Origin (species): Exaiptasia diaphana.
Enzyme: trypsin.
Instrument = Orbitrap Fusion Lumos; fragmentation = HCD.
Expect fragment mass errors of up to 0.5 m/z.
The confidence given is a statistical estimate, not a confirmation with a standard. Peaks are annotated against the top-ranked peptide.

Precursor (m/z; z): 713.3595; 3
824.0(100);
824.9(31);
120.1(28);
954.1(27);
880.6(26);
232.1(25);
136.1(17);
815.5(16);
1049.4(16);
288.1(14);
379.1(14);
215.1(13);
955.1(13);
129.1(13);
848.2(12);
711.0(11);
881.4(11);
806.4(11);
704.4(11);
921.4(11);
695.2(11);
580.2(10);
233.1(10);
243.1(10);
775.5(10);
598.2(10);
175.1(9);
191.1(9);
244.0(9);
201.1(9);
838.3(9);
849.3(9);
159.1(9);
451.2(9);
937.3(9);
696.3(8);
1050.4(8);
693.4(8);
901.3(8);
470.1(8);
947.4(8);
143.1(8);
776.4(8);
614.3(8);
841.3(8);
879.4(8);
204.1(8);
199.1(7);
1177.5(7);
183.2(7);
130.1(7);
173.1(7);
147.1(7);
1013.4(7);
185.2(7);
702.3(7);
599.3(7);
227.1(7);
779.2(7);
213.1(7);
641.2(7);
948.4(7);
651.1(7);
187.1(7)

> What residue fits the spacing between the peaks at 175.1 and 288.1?
The distance between the peaks is 113.0, which fits the residue mass of leucine or isoleucine (L/I), 113.1.

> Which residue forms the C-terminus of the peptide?
That is arginine (R).

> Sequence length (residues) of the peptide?
The peptide is 17 residues long.

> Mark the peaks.
y1 = 175.1, y2 = 288.1, y3 = 451.2, y4 = 580.2, y5 = 693.4, y6 = 806.4, y7 = 921.4, y8 = 1049.4, y9 = 1177.5, y11^2 = 711.0, y12^2 = 775.5, y13^2 = 824.0, y14^2 = 880.6, y15^2 = 954.1, b2 = 232.1, b3 = 379.1, a2 = 204.1, imm. F = 120.1, imm. Y = 136.1, y8 13C = 1050.4

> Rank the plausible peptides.
AC[+57.0215]FLPENEKQDLLEYLR - secure, 99%

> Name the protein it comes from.
Adenosine deaminase (A0A913XGH6), residues 356 to 372.

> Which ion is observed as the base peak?
For m/z 824.0, the assignment is y13^2: the last 13 residues (PENEKQDLLEYLR), charge 2+.

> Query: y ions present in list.
y1, y2, y3, y4, y5, y6, y7, y8, y9, y11, y12, y13, y14 and y15.